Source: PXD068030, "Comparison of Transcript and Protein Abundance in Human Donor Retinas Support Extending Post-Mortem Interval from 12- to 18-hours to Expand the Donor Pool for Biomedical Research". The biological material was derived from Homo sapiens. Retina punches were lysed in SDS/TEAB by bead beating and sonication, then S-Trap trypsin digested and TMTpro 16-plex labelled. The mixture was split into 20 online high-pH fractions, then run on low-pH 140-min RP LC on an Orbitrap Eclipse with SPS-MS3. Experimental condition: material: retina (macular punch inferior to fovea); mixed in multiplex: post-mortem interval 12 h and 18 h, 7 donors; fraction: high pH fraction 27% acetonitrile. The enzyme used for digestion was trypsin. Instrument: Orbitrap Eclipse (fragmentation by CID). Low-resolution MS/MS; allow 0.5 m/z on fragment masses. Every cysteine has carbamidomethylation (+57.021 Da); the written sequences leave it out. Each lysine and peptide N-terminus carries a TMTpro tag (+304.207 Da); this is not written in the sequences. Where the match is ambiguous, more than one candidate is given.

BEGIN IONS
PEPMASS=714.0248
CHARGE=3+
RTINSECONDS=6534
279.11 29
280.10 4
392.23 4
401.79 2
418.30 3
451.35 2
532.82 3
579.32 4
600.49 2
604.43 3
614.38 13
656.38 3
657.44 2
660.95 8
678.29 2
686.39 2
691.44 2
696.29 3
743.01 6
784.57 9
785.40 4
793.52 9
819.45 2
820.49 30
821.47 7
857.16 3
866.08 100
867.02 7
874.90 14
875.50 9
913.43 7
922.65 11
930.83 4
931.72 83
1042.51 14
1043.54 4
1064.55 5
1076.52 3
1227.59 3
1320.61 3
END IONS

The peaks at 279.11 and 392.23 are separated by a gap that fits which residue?
Gap of 113.12 observed, consistent with residue mass 113.08 for leucine or isoleucine (L/I).

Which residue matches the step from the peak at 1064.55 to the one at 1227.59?
The match is tyrosine (Y): gap 163.04, residue mass 163.06.

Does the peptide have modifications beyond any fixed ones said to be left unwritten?
No, nothing to report.

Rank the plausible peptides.
1. IWSEPFYQETYLPY (prob. 0.99)

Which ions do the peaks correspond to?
{"y2": 279.11, "y3": 392.23, "b1": 418.30, "b2": 604.43, "b7^2": 614.38, "y5": 656.38, "b3": 691.44, "b9^2": 743.01, "b10-H2O^2": 784.57, "b10^2": 793.52, "b4": 820.49, "b4 isotope": 821.47, "b11-H2O^2": 866.08, "b11^2": 874.90, "y7": 913.43, "b12-H2O^2": 922.65, "b12^2": 931.72, "b6": 1064.55, "y8": 1076.52, "b7": 1227.59, "y10": 1320.61}

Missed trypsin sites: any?
No, none.

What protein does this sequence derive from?
DNA-dependent protein kinase catalytic subunit (PRKDC, P78527), residues 3030 to 3043.